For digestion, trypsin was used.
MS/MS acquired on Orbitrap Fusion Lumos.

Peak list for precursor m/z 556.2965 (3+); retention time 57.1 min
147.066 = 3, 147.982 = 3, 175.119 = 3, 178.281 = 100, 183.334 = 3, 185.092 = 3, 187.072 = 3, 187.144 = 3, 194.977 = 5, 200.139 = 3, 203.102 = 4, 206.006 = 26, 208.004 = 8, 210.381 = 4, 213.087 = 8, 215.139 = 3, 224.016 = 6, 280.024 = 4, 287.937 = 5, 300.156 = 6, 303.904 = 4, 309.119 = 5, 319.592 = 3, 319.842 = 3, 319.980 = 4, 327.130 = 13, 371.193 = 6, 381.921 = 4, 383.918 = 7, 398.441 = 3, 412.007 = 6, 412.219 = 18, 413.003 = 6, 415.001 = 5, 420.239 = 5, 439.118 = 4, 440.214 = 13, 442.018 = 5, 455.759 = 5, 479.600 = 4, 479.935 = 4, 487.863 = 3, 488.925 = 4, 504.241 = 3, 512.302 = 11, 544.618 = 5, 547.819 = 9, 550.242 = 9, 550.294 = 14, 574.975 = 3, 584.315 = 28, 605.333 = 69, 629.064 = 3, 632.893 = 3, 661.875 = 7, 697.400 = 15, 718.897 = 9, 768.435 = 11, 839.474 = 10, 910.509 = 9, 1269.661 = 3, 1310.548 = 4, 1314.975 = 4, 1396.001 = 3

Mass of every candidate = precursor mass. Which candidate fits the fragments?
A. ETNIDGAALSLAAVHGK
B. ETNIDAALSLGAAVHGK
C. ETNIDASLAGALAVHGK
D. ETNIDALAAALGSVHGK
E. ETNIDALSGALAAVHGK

D; ETNIDALAAALGSVHGK. Compare the matched b and y ions: 4 for A, 7 for B, 5 for C, 12 for D and 7 for E.

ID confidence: 0.99
Peak annotations: 187.072 is int. DA; 203.102 is a2; 213.087 is b2-H2O; 300.156 is int. IDA; 327.130 is b3-H2O; 371.193 is int. DALA; 420.239 is y9++; 440.214 is b4-H2O; 455.759 is y10++; 479.600 is y15+++; 479.935 is y15+++ 13C; 512.302 is y11++; 547.819 is y12++; 550.294 is parent-H2O+++; 584.315 is y6; 605.333 is y13++; 661.875 is y14++; 697.400 is y7; 718.897 is y15++; 768.435 is y8; 839.474 is y9; 910.509 is y10